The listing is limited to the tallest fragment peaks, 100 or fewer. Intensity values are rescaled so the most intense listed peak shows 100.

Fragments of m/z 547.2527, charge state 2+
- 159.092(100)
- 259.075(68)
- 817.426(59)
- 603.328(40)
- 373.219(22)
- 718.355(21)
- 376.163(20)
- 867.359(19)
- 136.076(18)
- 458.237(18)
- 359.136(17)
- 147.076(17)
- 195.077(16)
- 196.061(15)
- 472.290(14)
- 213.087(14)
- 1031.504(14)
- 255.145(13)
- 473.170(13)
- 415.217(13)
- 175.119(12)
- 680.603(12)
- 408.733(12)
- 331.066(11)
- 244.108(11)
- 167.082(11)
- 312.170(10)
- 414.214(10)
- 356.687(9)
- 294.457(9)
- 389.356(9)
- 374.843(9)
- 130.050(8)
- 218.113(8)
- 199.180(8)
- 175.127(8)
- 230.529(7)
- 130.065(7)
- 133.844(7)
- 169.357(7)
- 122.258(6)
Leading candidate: EM(+15.99)VDMVTPR (prob. 0.99)
Precursor mass error: -3.2 ppm
Intensity explained: 38%
Bonds covered: 6 of 8
From protein: Alkene reductase (THSYN_16485, A0A2K8U9W8)
Peak labels: y1 (175.119), y3 (373.219), y4 (472.290), y5 (603.328), y6 (718.355), y7 (817.426), y2-NH3 (255.145), b2-CH4SO (213.087), b2-H2O (259.075), b4-H2O (473.170)

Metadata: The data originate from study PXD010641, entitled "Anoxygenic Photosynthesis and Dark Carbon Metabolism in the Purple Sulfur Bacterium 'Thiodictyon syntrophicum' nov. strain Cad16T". Source species: Candidatus Thiodictyon syntrophicum str. Cad16. Conditions of this sample: strain: Cad16T; genome: GCA_002813775.1; material: cells from in situ dialysis bag culture; medium: autotrophic Pfennig's medium II; setting: Lake Cadagno chemocline, in situ. Protease used: trypsin. Run on Q Exactive, fragmented with HCD.